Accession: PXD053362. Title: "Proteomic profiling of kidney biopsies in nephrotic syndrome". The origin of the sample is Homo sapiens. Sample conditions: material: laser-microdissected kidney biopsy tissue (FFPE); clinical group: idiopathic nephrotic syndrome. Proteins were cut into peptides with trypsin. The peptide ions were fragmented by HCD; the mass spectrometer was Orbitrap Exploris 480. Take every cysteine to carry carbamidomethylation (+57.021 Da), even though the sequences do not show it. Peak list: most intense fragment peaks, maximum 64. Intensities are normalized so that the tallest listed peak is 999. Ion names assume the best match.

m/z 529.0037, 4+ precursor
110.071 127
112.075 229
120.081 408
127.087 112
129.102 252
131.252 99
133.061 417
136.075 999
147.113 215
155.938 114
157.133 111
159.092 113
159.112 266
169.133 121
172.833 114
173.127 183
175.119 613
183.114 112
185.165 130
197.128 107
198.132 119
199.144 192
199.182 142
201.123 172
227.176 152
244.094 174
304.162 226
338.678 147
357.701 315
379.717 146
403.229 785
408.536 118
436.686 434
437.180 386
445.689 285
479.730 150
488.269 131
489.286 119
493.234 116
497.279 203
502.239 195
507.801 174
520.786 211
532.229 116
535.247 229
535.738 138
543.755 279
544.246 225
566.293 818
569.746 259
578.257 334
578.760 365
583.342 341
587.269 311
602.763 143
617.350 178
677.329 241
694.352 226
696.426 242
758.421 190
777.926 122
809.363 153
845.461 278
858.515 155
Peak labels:
110.07  immonium H
136.08  immonium Y
173.13  SL-CO internal
175.12  y1
183.11  SL-H2O internal
201.12  SL internal
244.09  DQ internal
304.16  y2
338.68  y5-H2O++
403.23  y3
436.69  b8-H2O++
437.18  b8-NH3++
445.69  b8++
493.23  b9-H2O++
502.24  b9++
543.76  b10-H2O++
544.25  b10-NH3++
566.29  y4
587.27  b11-H2O++
677.33  y5-NH3
694.35  y5
Candidate: QSSHHPTDITSLDQYVER (highly likely)
PTMs: none
Formula: C89H137N27O33
Precursor mass error: -0.7 ppm
Matched intensity: 46%
Protein's organism: Homo sapiens
Order not fixed by the main ion series: Q1-D8, T10-D13